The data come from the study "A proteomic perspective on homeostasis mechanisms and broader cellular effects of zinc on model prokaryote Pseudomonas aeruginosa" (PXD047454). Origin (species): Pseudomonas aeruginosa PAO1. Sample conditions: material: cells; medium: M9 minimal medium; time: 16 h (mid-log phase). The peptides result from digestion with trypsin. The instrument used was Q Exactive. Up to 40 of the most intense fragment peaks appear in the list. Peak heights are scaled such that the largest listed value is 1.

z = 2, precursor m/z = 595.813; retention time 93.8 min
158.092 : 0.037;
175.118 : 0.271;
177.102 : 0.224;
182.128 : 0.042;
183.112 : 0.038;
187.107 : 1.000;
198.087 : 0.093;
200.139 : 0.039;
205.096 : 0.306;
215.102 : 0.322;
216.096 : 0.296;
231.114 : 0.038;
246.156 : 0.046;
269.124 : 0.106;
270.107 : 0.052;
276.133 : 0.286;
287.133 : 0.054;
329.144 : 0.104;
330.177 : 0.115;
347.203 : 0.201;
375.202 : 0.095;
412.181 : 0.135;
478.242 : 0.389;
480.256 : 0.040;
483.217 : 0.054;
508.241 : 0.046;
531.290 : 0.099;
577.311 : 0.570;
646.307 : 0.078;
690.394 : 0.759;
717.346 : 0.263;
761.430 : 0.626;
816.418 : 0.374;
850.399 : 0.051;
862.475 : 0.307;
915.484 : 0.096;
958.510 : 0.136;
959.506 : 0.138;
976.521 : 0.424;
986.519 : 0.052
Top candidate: DVNTALVMTAR [0.99]
PTMs: none
Matched intensity: 75%
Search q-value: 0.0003
Taxon: Pseudomonas aeruginosa
Observed mass: 1189.611 Da
Peaks accounted for:
- 158.092: y1-NH3
- 175.118: y1
- 187.107: a2
- 198.087: NT-H2O internal
- 215.102: b2
- 216.096: NT internal
- 231.114: VM internal
- 246.156: y2
- 269.124: NTA-H2O internal
- 287.133: NTA internal
- 329.144: b3
- 330.177: y3-NH3
- 347.203: y3
- 412.181: b4-H2O
- 478.242: y4
- 480.256: y9-NH3++
- 483.217: b5-H2O
- 577.311: y5
- 690.394: y6
- 761.430: y7
- 862.475: y8
- 958.510: y9-H2O
- 959.506: y9-H2O isotope
- 976.521: y9
Further peaks fit a co-eluting peptide: GFAVVADEVQR [z=2] - b2 205.096, b3 276.133, b4 375.202, y4 531.290, y6 717.346, y7 816.418, y8 915.484, y9 986.519